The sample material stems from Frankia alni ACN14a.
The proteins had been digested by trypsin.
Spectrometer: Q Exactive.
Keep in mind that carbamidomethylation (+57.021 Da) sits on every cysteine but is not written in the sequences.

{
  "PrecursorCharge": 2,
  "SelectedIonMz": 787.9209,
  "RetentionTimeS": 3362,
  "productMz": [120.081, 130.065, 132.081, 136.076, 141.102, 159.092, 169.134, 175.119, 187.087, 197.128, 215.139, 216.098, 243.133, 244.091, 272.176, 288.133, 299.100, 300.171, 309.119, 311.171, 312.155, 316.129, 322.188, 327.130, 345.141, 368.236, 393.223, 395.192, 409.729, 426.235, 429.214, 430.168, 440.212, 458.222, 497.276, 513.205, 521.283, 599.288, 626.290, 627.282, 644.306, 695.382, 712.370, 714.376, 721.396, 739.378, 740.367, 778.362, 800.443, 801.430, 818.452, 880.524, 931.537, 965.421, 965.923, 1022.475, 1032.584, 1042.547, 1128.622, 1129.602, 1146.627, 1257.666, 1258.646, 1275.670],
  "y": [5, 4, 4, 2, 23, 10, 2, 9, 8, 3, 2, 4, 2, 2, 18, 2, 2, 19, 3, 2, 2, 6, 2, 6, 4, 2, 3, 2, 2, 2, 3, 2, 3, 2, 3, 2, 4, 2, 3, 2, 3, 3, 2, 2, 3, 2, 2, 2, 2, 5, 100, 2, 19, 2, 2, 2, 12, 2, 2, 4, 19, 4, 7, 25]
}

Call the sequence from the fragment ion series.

In neutral form, the 2+ precursor at m/z 787.9209 has a mass of 1573.827 Da.

We read the y series from the C-terminus, starting from water plus a proton (19.018):
y1 175.119: +156.101 = R
y2 322.188: +147.069 = F
y3 393.223: +71.035 = A
y4 521.283: +128.060 = Q
y6 721.396: +200.113 = a gap, perhaps L/I + S, or T + V
y7 818.452: +97.056 = P
y8 931.537: +113.085 = L/I
y9 1032.584: +101.047 = T
y10 1146.627: +114.043 = N
y11 1275.670: +129.043 = E
Subtract the last y ion from the whole peptide (MH+): 299.16 = a gap, perhaps L/I + W

From a start of one proton (1.007), the b ions read from the N-terminal end:
b2 300.171: +299.164 = a gap, perhaps L/I + W
b3 429.214: +129.043 = E
b5 644.306: +215.092 = a gap, perhaps N + T, or Q + S

Sequence with mass gaps: [299.164]ENTLP[200.113]QAFR. Read L as L or I.

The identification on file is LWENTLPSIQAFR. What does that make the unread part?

The gap of 299.164 is LW, calculated 299.163.
The gap of 200.113 is SI, calculated 200.116.
Total: 1573.825 Da calculated, 1573.827 Da from the precursor.

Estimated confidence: very strong
Peak annotations: 175.119 y1; 322.188 y2; 393.223 y3; 521.283 y4; 721.396 y6; 818.452 y7; 409.729 y7++; 931.537 y8; 1032.584 y9; 1146.627 y10; 1275.670 y11; 300.171 b2; 429.214 b3; 644.306 b5; 800.443 y7-H2O; 801.430 y7-NH3; 1128.622 y10-H2O; 1129.602 y10-NH3; 1257.666 y11-H2O; 1258.646 y11-NH3; 626.290 b5-H2O; 627.282 b5-NH3; 739.378 b6-H2O; 740.367 b6-NH3; 272.176 a2; 197.128 int. TL-H2O; 215.139 int. TL; 216.098 int. NT; 244.091 int. EN; 288.133 int. WE-CO; 316.129 int. WE; 327.130 int. ENT-H2O; 345.141 int. ENT; 426.235 int. NTLP; 458.222 int. ENTL; 497.276 int. PSIQA; 120.081 F immonium; 159.092 W immonium